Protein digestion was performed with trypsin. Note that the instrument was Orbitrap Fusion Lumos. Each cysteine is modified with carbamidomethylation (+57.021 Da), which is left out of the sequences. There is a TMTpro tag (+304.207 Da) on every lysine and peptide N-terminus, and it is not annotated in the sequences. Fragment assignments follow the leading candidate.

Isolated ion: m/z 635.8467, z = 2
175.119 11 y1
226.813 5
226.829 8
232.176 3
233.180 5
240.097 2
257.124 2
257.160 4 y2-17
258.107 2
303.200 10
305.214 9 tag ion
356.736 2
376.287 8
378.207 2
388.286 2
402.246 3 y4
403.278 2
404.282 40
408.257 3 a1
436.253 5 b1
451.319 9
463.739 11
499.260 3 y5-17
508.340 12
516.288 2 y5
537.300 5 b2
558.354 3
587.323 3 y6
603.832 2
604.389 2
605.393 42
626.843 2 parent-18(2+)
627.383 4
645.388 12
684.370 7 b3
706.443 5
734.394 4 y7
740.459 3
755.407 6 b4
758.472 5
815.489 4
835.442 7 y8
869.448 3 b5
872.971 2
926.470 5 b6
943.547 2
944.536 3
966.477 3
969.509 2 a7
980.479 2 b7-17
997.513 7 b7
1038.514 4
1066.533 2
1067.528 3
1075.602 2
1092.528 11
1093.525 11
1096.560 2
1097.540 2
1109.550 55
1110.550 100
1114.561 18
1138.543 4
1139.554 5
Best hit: MTFANGAVR, 99%
Mods: only the fixed ones; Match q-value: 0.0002; Neutral mass: 1269.679 Da